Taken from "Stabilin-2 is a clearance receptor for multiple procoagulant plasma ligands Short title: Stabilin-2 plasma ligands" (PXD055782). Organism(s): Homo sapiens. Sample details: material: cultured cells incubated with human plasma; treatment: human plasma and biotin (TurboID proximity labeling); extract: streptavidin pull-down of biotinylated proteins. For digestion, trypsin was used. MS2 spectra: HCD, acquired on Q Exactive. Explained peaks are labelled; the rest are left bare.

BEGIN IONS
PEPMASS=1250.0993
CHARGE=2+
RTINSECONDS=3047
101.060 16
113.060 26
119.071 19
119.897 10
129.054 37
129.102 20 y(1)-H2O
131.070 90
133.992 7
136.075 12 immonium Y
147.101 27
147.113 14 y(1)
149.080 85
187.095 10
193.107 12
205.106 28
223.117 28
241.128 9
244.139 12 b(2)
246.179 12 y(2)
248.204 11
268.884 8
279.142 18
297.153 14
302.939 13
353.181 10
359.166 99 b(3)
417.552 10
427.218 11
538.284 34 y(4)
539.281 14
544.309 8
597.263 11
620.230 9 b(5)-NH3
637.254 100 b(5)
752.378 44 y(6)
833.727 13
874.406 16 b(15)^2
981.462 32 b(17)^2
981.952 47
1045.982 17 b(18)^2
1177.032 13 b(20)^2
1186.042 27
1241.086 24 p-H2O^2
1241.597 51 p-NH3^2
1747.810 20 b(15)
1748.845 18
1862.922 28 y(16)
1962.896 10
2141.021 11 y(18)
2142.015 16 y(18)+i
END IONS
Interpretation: RSDYDREALLGVQEDVDEYVK, very likely, 90%
Mods: none; Chemical formula: C107H167N29O40; Calculated monoisotopic mass: 2498.1925 Da; Precursor mass error: -3.4 ppm; Matched intensity: 47%; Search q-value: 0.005; Source protein: Reticulocalbin-2 (RCN2, Q14257); Location: 36-56; Organism: Homo sapiens; Precursor neutral mass: 2498.184 Da; Order taken from the database: R1-S2, Y4-D5, R6-D15, V16-D17